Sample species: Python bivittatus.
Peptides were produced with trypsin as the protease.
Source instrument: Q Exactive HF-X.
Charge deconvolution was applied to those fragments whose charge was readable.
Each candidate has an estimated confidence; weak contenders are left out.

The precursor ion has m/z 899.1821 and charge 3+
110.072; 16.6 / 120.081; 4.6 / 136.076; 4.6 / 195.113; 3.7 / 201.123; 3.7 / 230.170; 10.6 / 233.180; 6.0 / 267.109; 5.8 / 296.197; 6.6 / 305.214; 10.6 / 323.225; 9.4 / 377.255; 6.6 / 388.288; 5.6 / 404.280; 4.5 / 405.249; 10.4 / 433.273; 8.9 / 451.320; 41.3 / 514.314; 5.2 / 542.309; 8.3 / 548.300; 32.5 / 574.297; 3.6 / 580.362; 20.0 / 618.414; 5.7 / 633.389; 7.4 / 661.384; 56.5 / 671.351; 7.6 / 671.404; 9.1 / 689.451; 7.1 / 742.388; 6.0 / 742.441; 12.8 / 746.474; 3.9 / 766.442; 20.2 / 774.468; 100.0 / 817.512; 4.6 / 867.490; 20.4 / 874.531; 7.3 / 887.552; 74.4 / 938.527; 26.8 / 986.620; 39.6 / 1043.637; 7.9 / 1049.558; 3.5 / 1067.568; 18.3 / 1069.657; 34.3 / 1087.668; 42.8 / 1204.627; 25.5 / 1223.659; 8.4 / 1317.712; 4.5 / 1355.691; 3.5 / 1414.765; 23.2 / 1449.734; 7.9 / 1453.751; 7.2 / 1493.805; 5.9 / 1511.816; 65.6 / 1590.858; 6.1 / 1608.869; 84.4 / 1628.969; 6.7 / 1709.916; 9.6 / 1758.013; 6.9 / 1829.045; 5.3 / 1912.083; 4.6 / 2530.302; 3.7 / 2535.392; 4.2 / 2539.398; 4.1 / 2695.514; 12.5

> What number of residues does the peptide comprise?
Its length is 18 residues.

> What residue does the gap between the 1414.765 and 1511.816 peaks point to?
The spacing of 97.051 matches proline (P), whose residue mass is 97.053.

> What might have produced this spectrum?
(+304.21)-QDIILVTPPPLHEATWEK(+304.21)
Estimated probability: 99%
Also possible: n/a

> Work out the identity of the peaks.
110.072: Imm-H
195.113: int(PP)
201.123: int(VT)
267.109: int(HE)
305.214: cleaved tag
405.249: int(PPPL)
433.273: b1
451.320: y1
542.309: int(PPPLH)
548.300: b2
574.297: int(PPLHE)
580.362: y2
633.389: a3
661.384: b3
671.351: int(PPPLHE)
746.474: a4
766.442: y3
774.468: b4
867.490: y4
887.552: b5
938.527: y5
986.620: b6
1049.558: y6-18
1067.568: y6
1069.657: b7-18
1087.668: b7
1204.627: y7
1317.712: y8
1414.765: y9
1493.805: y10-18
1511.816: y10
1590.858: y11-18
1608.869: y11
1628.969: b12
1709.916: y12
1758.013: b13
1829.045: b14
1912.083: b15-18
2695.514: precursor

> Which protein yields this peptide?
Isoamyl acetate-hydrolyzing esterase 1 homolog (IAH1, A0A9F2R996), residues 126 to 143.

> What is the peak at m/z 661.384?
m/z 661.384 = b3; the first 3 residues (QDI), charge 1+.

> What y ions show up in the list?
y1, y2, y3, y4, y5, y6, y7, y8, y9, y10, y11 and y12.

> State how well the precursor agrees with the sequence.
Using the theoretical m/z of 899.1820, one obtains an error of +0.1 ppm.